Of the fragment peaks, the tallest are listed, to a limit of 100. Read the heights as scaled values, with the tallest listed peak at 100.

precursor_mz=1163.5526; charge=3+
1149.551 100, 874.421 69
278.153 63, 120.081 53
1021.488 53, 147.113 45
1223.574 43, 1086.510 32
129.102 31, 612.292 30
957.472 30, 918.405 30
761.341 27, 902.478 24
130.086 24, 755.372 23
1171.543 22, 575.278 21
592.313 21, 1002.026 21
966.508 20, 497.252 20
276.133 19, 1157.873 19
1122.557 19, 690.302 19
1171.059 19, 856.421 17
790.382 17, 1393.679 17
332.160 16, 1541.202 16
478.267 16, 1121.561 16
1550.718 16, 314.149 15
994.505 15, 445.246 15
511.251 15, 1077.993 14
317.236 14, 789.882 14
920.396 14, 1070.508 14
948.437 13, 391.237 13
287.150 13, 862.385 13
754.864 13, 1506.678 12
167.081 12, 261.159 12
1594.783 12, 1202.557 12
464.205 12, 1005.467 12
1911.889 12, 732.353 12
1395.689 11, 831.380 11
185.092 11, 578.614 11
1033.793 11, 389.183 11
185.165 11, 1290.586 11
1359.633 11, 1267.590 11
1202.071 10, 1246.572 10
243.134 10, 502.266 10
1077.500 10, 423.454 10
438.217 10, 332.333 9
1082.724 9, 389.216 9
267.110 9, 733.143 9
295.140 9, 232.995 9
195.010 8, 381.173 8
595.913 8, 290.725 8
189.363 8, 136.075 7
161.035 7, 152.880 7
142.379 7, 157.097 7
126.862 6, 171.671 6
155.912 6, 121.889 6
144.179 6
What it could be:
- FRC(cam)PEALFQPSFLGMEANGIHETTYNSIMK (0.99)
Formula: C155H234N40O46S3; Calculated mass: 3487.6363 Da; Precursor error: -0.1 ppm; Bond coverage: 19 of 29; Precursor neutral mass: 3487.636 Da; Order taken from the database: F1-C3, P4-E5, P10-L13, G14-E16, A17-N18, G19-I20
Peak labels:
* 147.11 = y1+
* 278.15 = y2+
* 391.24 = y3+
* 478.27 = y4+
* 592.31 = y5+
* 755.37 = y6+
* 856.42 = y7+
* 957.47 = y8+
* 1086.51 = y9+
* 1223.57 = y10+
* 612.29 = y10++
* 1393.68 = y12+
* 789.88 = y14++
* 948.44 = y17++
* 464.21 = b3+
* 690.30 = b5+
* 761.34 = b6+
* 381.17 = b6++
* 874.42 = b7+
* 1021.49 = b8+
* 511.25 = b8++
* 1149.55 = b9+
* 575.28 = b9++
* 1202.07 = b21++
* 129.10 = y1-H2O+
* 130.09 = y1-NH3+
* 287.15 = b2-NH3+
* 732.35 = b12-NH3++
* 1541.20 = b27-NH3++
* 1121.56 = a9+
* 1157.87 = precursor-NH3+++
* 157.10 = int PS-CO
* 167.08 = int PS-H2O
* 185.09 = int PS
* 261.16 = int LF
* 267.11 = int HE
* 276.13 = int FQ
* 314.15 = int PSF-H2O
* 332.16 = int PSF
* 389.22 = int LFQ
* 445.25 = int PSFL
* 502.27 = int PSFLG
* 120.08 = imm(F)
* 136.08 = imm(Y)
* 790.38 = y14++ 13C
* 1122.56 = a9+ 13C

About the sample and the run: Cleavage enzyme: trypsin. Mass spectrometer: Orbitrap Fusion.